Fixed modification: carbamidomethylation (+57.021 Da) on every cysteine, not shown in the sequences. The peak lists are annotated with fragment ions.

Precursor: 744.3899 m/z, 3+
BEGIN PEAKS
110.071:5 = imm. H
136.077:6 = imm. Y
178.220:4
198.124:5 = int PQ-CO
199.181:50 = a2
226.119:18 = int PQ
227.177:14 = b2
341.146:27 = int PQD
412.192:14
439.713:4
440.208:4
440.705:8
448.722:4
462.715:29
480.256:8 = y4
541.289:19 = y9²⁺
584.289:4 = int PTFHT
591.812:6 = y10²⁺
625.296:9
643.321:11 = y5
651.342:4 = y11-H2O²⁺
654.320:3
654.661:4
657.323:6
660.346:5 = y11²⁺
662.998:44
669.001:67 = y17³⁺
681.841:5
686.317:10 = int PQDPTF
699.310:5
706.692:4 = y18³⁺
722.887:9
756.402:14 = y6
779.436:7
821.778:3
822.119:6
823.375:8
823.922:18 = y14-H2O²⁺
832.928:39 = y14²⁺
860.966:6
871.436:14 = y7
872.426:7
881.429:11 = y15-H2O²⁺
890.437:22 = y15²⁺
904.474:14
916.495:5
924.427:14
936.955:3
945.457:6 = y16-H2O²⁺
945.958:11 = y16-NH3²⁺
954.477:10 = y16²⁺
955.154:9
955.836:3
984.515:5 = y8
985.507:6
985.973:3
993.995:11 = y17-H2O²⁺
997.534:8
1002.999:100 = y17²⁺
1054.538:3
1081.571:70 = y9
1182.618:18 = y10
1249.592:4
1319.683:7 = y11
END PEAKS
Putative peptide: LLPQDPTFHTPLDLYAYAR
How sure: 99%
Mods: none; Organism: Mus musculus; Neutral mass: 2230.148 Da; Termini: one end was not made by the enzyme; Residues the ladder does not order: P6-F8, A16-R19

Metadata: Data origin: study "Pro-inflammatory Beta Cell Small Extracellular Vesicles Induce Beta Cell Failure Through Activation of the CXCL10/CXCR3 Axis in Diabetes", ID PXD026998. The sample under study is from Mus musculus. Recorded for this sample: strain: MIN6; material: small extracellular vesicles from beta cells; treatment: pro-inflammatory cytokines. Peptides were produced with trypsin as the protease. Spectra from Orbitrap Fusion Lumos, fragmentation method HCD.